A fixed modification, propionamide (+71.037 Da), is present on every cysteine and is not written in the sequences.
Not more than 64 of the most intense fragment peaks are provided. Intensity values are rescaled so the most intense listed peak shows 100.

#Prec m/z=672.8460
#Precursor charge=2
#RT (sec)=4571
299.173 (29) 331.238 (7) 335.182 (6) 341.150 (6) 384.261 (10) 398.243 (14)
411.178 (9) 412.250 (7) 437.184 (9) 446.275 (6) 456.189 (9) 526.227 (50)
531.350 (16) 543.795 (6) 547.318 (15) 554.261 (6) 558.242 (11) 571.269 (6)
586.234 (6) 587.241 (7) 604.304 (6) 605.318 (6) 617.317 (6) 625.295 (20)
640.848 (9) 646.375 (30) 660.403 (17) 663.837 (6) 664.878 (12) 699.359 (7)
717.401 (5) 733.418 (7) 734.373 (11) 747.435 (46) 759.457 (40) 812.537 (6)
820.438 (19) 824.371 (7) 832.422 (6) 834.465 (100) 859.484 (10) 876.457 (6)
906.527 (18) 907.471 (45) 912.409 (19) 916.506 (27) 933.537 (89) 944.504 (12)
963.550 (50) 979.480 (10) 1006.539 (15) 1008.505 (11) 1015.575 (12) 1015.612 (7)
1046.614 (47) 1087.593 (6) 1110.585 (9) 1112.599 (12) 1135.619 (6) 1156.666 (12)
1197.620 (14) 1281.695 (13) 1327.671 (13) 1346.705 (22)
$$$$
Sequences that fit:
1. FSM[Oxidation]GFIDSIIAK (secure, 99%)
Modified residues: oxidation on M3
Calculated mass: 1343.6795 Da
Precursor mass error: -1.5 ppm
Bond coverage: 8 of 11
Neutral mass: 1343.677 Da
Marked peaks: y3 = 331.238; y5 = 531.350; b5 = 586.234; prec-CH4SO 2+ = 640.848; y6 = 646.375; prec-H2O 2+ = 663.837; y7 = 759.457; y8 = 906.527; y9 = 963.550; y10 = 1110.585; y11 = 1197.620

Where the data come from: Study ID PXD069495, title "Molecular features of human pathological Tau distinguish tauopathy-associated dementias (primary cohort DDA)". The sample under study is from Homo sapiens. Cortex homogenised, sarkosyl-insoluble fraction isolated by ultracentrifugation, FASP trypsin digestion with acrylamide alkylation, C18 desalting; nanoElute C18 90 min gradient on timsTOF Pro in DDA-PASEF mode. Sample details: material: cerebral cortex; clinical group: chronic traumatic encephalopathy; extract: sarkosyl-insoluble fraction. The peptides result from digestion with trypsin. Spectra from timsTOF Pro.